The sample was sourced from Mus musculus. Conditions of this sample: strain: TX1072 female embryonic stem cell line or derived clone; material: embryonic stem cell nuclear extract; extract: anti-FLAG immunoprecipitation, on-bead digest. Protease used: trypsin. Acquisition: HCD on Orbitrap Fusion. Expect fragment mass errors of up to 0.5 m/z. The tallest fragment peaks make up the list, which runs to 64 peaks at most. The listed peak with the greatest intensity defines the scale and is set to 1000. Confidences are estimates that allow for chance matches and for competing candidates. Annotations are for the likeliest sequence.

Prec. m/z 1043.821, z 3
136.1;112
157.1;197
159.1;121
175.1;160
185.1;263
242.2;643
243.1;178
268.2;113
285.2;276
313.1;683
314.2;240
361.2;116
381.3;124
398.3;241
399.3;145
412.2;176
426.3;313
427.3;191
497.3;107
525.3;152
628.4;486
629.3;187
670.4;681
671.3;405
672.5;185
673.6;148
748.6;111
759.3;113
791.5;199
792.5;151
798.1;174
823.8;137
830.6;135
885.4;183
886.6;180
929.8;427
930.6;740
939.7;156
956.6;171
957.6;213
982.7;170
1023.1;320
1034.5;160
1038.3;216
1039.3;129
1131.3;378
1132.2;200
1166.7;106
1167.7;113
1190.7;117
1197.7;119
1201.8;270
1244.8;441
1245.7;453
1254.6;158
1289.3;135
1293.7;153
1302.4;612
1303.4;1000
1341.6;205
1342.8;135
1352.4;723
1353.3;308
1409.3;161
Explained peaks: 175.1 is y1 | 361.2 is y3 | 671.3 is y6 | 957.6 is y9 | 929.8 is y16++ | 1245.7 is y23++ | 1303.4 is y24++ | 1352.4 is y25++ | 1409.3 is y26++ | 982.7 is y28+++ | 185.1 is b2 | 242.2 is b3 | 313.1 is b4 | 426.3 is b5 | 525.3 is b6 | 285.2 is a4 | 398.3 is a5 | 157.1 is a2 or y1-H2O | 159.1 is imm(W) | 672.5 is y6 M+1
Putative IDs:
#1 ALGALVDSCAPGLCPDWDSWDASKPVNN[Deamidated]AR, probability 55%
#2 ALGALVDSCAPGLCPDWDSWDASKPVN[Deamidated]NAR, probability 15%
#3 ALGALVDSCAPGLCPDWDSWDASKPVNNAR via the M+1 peak, probability 5%
Precursor neutral mass: 3128.441 Da